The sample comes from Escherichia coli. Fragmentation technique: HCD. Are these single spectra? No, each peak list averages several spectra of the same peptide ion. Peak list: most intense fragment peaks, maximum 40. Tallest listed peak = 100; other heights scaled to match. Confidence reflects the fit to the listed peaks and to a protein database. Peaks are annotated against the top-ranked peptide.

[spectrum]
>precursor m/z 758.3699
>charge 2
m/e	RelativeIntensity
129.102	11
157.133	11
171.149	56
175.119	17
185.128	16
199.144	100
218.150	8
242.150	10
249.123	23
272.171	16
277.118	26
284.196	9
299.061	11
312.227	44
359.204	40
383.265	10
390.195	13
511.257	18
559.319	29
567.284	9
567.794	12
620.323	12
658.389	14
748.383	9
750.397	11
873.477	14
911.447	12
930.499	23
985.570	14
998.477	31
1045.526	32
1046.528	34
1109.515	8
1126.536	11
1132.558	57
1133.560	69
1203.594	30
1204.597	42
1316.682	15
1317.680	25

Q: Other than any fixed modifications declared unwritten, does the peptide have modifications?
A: No, none.

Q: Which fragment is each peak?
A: y2 +AK at 218.150; y6 at 620.323; y7 +Q at 748.383; y8 +Y at 911.447; y9 +S at 998.477; y10 +Q at 1126.536; b2 +EF at 277.118; y1-H2O at 129.102; y10-NH3 at 1109.515; a2 at 249.123

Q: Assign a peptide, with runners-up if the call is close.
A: EFLQSYQSSEVAK, probability 0.99

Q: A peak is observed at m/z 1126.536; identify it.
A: Identity of m/z 1126.536: y10 - the last 10 residues (QSYQSSEVAK), charge 1+.

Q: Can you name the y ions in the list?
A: y2, y6, y7, y8, y9 and y10.

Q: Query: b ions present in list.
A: b2.